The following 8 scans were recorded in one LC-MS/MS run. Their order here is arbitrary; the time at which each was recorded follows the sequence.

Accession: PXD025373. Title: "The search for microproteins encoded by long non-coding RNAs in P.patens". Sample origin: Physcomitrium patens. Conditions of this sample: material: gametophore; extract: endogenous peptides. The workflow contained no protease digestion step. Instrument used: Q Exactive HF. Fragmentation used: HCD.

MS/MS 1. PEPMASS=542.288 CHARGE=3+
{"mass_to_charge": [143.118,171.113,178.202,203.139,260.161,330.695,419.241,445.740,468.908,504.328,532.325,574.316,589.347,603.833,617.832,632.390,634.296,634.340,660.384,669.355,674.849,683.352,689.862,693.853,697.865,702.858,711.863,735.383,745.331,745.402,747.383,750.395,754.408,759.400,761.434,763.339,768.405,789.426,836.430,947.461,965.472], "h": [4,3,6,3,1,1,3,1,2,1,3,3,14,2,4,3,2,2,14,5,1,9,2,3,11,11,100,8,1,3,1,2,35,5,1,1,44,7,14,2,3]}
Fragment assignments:
| m/z | ion |
|---|---|
| 143.118 | int. LG-CO |
| 171.113 | int. LG |
| 203.139 | y2 |
| 260.161 | y3 |
| 330.695 | b6++ |
| 419.241 | b3 |
| 445.740 | b8++ |
| 504.328 | a4 |
| 532.325 | b4 |
| 574.316 | b10++ |
| 589.347 | b5 |
| 617.832 | b11++ |
| 632.390 | a6 |
| 634.340 | y6 |
| 660.384 | b6 |
| 683.352 | b12++ |
| 702.858 | b13-H2O++ |
| 711.863 | b13++ |
| 735.383 | y7 |
| 759.400 | b14-H2O++ |
| 761.434 | a7 |
| 768.405 | b14++ |
| 789.426 | b7 |
| 836.430 | y8 |
| 947.461 | y9-H2O |
| 965.472 | y9 |
ID: RVYLGAETTRSMGLA (99%)
RT: 40.8 min

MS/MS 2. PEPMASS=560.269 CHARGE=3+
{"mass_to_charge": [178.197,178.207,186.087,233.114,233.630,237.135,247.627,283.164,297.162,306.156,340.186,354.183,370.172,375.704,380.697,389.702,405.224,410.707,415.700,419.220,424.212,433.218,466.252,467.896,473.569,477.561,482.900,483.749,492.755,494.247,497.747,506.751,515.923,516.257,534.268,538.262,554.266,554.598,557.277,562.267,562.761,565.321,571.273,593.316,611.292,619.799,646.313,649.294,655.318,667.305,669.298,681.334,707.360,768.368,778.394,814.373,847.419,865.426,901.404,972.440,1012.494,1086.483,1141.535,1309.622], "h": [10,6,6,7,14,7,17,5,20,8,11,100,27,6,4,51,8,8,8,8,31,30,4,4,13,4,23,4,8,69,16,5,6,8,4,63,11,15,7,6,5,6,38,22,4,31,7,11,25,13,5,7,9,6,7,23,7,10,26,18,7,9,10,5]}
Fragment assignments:
| m/z | ion |
|---|---|
| 186.087 | int. NA |
| 233.114 | y2 |
| 237.135 | int. HV |
| 247.627 | b4++ |
| 297.162 | b5++ |
| 306.156 | int. PAH |
| 354.183 | b6++ |
| 370.172 | y3 |
| 380.697 | b7-H2O++ |
| 389.702 | b7++ |
| 405.224 | int. PAHV |
| 424.212 | b8-H2O++ |
| 433.218 | b8++ |
| 466.252 | a4 |
| 494.247 | b4 |
| 497.747 | b9-H2O++ |
| 506.751 | b9++ |
| 538.262 | y5 |
| 554.266 | p-H2O+++ |
| 554.598 | p-NH3+++ |
| 562.267 | b10-H2O++ |
| 562.761 | b10-NH3++ |
| 565.321 | a5 |
| 571.273 | b10++ |
| 593.316 | b5 |
| 611.292 | b11-NH3++ |
| 619.799 | b11++ |
| 646.313 | b12-H2O++ |
| 649.294 | y6-H2O |
| 655.318 | b12++ |
| 667.305 | y6 |
| 707.360 | b6 |
| 778.394 | b7 |
| 814.373 | y7 |
| 847.419 | b8-H2O |
| 865.426 | b8 |
| 901.404 | y8 |
| 972.440 | y9 |
| 1012.494 | b9 |
| 1086.483 | y10 |
| 1141.535 | b10 |
| 1309.622 | b12 |
ID: [+42.0106]-SRAHVNASFEPAHVD (99%)
RT: 27.7 min

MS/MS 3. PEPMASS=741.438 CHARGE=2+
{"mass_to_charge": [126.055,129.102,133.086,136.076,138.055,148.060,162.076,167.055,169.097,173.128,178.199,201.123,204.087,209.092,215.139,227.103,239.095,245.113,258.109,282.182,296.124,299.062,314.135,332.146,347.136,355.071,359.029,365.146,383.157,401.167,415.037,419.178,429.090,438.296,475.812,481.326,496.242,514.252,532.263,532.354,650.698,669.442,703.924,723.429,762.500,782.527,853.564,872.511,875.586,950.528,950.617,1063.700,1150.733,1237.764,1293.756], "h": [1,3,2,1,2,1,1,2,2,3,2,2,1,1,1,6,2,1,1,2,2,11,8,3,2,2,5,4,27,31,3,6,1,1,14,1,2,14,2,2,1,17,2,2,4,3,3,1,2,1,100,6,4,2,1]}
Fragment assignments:
| m/z | ion |
|---|---|
| 169.097 | int. PA |
| 173.128 | int. SL-CO |
| 201.123 | int. SL |
| 227.103 | b2-H2O |
| 245.113 | b2 |
| 282.182 | int. LPA |
| 314.135 | b3-H2O |
| 332.146 | b3 |
| 401.167 | b4-H2O |
| 419.178 | b4 |
| 475.812 | y9++ |
| 481.326 | int. PRVK |
| 514.252 | b5-H2O |
| 532.263 | b5 |
| 532.354 | y10++ |
| 669.442 | y6 |
| 703.924 | b13++ |
| 782.527 | y7 |
| 853.564 | y8 |
| 950.617 | y9 |
| 1063.700 | y10 |
| 1150.733 | y11 |
| 1237.764 | y12 |
| 1293.756 | b12 |
ID: [+42.0106]-TTSSLPAIPRVKLG (99%)
RT: 57.9 min

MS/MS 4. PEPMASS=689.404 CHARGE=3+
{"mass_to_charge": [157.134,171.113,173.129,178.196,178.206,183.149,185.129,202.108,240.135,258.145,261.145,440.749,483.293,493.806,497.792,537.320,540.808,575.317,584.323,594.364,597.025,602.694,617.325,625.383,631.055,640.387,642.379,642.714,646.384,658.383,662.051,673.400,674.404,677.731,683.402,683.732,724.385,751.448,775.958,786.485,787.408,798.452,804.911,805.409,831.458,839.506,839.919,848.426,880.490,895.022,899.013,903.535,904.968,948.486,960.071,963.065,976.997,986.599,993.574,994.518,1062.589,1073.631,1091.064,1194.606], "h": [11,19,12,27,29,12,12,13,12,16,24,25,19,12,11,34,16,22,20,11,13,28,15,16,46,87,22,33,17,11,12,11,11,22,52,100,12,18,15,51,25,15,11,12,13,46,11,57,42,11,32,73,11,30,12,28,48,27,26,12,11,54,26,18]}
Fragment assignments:
| m/z | ion |
|---|---|
| 261.145 | y2 |
| 440.749 | b7++ |
| 493.806 | y8++ |
| 537.320 | y9++ |
| 540.808 | b9++ |
| 575.317 | b10-H2O++ |
| 584.323 | b10++ |
| 642.379 | y16+++ |
| 642.714 | y16+++ iso1 |
| 658.383 | y11++ |
| 673.400 | y5 |
| 683.402 | p-H2O+++ |
| 683.732 | p-NH3+++ |
| 751.448 | b6 |
| 786.485 | y6 |
| 839.506 | b14++ |
| 880.490 | b7 |
| 895.022 | b15-NH3++ |
| 899.013 | y15++ |
| 903.535 | b15++ |
| 960.071 | b16++ |
| 963.065 | y16++ |
| 986.599 | y8 |
| 993.574 | b8 |
| 1062.589 | b9-H2O |
| 1073.631 | y9 |
ID: [+42.0106]-VKIRPDEISSIIRKQIE (99%)
RT: 63.6 min

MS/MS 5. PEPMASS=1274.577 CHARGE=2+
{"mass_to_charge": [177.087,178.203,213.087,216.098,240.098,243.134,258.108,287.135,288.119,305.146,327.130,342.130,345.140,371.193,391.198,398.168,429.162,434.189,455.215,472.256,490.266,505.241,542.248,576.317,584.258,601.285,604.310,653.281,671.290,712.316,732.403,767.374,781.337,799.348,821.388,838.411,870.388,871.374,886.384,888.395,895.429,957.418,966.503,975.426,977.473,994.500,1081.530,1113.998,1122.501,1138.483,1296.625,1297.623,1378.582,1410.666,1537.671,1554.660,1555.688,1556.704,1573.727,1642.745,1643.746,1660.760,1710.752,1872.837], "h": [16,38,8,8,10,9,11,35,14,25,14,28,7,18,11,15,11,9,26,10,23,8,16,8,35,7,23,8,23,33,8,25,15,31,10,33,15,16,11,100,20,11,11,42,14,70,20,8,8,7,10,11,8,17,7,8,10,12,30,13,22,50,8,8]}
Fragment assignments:
| m/z | ion |
|---|---|
| 177.087 | y2 |
| 213.087 | int. PD |
| 216.098 | int. TN |
| 240.098 | int. EQ-H2O |
| 243.134 | int. EL |
| 258.108 | int. EQ |
| 287.135 | y3-H2O |
| 288.119 | y3-NH3 |
| 305.146 | y3 |
| 327.130 | int. EQS-H2O |
| 342.130 | int. PDE |
| 345.140 | int. EQS |
| 371.193 | int. LEQ |
| 391.198 | b3 |
| 429.162 | int. SPDE |
| 434.189 | y4 |
| 455.215 | int. PDEL |
| 472.256 | b4-H2O |
| 490.266 | b4 |
| 576.317 | a5 |
| 584.258 | int. PDELE |
| 604.310 | b5 |
| 712.316 | int. PDELEQ |
| 767.374 | b6 |
| 821.388 | b7-NH3 |
| 838.411 | b7 |
| 870.388 | y8-H2O |
| 871.374 | y8-NH3 |
| 888.395 | y8 |
| 895.429 | b8 |
| 957.418 | y9-H2O |
| 966.503 | a9 |
| 975.426 | y9 |
| 977.473 | b9-NH3 |
| 994.500 | b9 |
| 1081.530 | b10 |
| 1113.998 | b20-NH3++ |
| 1122.501 | b20++ |
| 1138.483 | y10 |
| 1296.625 | b12 |
| 1297.623 | b12 iso1 |
| 1410.666 | b13 |
| 1554.660 | y14 |
| 1556.704 | b14-NH3 |
| 1573.727 | b14 |
| 1642.745 | b15-H2O |
| 1643.746 | b15-NH3 |
| 1660.760 | b15 |
| 1710.752 | y16 |
| 1872.837 | b17 |
ID: FDKVNYAGVSTNNYSPDELEQSA (99%)
RT: 49.5 min

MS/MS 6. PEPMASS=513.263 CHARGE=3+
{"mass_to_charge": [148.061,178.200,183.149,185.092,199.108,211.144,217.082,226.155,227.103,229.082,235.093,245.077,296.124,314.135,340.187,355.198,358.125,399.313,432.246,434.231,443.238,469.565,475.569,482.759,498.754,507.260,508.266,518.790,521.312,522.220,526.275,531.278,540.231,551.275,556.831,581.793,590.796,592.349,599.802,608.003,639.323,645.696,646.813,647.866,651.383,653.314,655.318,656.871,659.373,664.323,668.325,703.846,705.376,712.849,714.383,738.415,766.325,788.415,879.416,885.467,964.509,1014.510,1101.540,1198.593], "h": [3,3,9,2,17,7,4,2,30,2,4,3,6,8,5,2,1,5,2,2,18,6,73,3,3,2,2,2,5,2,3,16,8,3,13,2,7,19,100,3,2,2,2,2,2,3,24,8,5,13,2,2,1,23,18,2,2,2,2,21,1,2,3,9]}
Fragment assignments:
| m/z | ion |
|---|---|
| 148.061 | y1 |
| 183.149 | a2 |
| 185.092 | int. PS |
| 199.108 | int. PE-CO |
| 211.144 | b2 |
| 217.082 | y2-H2O |
| 226.155 | int. KP |
| 227.103 | int. PE |
| 235.093 | y2 |
| 296.124 | int. EPS-H2O |
| 314.135 | int. EPS |
| 340.187 | b3 |
| 355.198 | int. PEK |
| 443.238 | y8++ |
| 475.569 | y13+++ |
| 498.754 | y9-H2O++ |
| 507.260 | p-H2O+++ |
| 531.278 | y5 |
| 540.231 | int. PEPSE |
| 551.275 | y10++ |
| 590.796 | y11-H2O++ |
| 599.802 | y11++ |
| 651.383 | int. PEKPKA |
| 653.314 | b6 |
| 655.318 | y12-H2O++ |
| 659.373 | y6 |
| 664.323 | y12++ |
| 668.325 | int. PSEPEK |
| 703.846 | y13-H2O++ |
| 712.849 | y13++ |
| 788.415 | y7 |
| 879.416 | b8 |
| 885.467 | y8 |
| 1014.510 | y9 |
| 1101.540 | y10 |
| 1198.593 | y11 |
ID: LPEPSEPEKPKASE (99%)
RT: 16.6 min

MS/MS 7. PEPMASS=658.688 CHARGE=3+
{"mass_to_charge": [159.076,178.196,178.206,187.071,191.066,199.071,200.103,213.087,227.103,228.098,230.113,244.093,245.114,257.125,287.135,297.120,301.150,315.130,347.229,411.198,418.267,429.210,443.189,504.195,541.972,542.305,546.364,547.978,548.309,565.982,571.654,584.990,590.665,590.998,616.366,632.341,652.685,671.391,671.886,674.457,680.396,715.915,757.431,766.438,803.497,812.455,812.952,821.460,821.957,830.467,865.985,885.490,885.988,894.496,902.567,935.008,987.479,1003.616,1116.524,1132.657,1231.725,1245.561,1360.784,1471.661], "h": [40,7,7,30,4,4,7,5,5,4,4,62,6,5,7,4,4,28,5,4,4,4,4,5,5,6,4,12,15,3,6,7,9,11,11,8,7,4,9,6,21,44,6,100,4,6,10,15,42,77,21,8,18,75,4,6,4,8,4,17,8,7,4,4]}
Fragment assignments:
| m/z | ion |
|---|---|
| 159.076 | a2 |
| 187.071 | b2 |
| 200.103 | int. AQ |
| 230.113 | int. QT |
| 244.093 | b3 |
| 257.125 | int. GAQ |
| 287.135 | a4 |
| 297.120 | b4-H2O |
| 301.150 | int. AQT |
| 315.130 | b4 |
| 347.229 | y3 |
| 418.267 | y4 |
| 429.210 | int. QTAQ |
| 443.189 | b5 |
| 546.364 | y5 |
| 616.366 | y11++ |
| 652.685 | p-H2O+++ |
| 671.391 | y12-H2O++ |
| 671.886 | y12-NH3++ |
| 674.457 | y6 |
| 680.396 | y12++ |
| 715.915 | y13++ |
| 757.431 | y14-H2O++ |
| 766.438 | y14++ |
| 803.497 | y7 |
| 821.460 | y15-H2O++ |
| 821.957 | y15-NH3++ |
| 830.467 | y15++ |
| 865.985 | y16++ |
| 885.490 | y17-H2O++ |
| 885.988 | y17-NH3++ |
| 894.496 | y17++ |
| 902.567 | y8 |
| 1003.616 | y9 |
| 1132.657 | y10 |
| 1231.725 | y11 |
ID: DAGAQTAQVETVEKKASIK (99%)
Likely also present: TPPPAPAPEEEEPEPDTGD/3 at m/z 658.95, with y2 191.066, y5 504.195, b7 632.341, b10 987.479, b11 1116.524, b12 1245.561, b14 1471.661
RT: 26.7 min

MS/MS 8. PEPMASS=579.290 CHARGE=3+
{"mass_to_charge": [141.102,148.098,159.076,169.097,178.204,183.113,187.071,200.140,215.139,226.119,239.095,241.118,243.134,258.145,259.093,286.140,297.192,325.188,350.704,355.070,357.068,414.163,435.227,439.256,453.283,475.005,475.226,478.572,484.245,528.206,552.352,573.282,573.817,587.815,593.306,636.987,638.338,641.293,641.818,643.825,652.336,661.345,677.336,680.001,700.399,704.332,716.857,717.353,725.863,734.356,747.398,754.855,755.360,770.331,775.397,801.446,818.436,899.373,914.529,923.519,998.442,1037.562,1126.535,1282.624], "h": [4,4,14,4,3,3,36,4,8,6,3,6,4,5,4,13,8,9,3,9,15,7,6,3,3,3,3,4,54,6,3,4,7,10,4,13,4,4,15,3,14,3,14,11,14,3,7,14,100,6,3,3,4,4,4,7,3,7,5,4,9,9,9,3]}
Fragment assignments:
| m/z | ion |
|---|---|
| 141.102 | int. PA-CO |
| 159.076 | a2 |
| 169.097 | int. PA |
| 187.071 | b2 |
| 215.139 | int. EI-CO |
| 226.119 | int. PAG |
| 243.134 | int. EI |
| 258.145 | a3 |
| 259.093 | y2-H2O |
| 286.140 | b3 |
| 325.188 | int. VPAG |
| 414.163 | y3 |
| 453.283 | int. PAGVK |
| 484.245 | y13+++ |
| 528.206 | y4 |
| 552.352 | int. PAGVKV |
| 573.282 | p-H2O+++ |
| 641.293 | y5 |
| 641.818 | y11++ |
| 677.336 | y12++ |
| 716.857 | y13-H2O++ |
| 717.353 | y13-NH3++ |
| 725.863 | y13++ |
| 770.331 | y6 |
| 775.397 | y14++ |
| 899.373 | y7 |
| 998.442 | y8 |
| 1126.535 | y9 |
| 1282.624 | y11 |
ID: DAVPAGVKVEEINHEE (99%)
RT: 31.7 min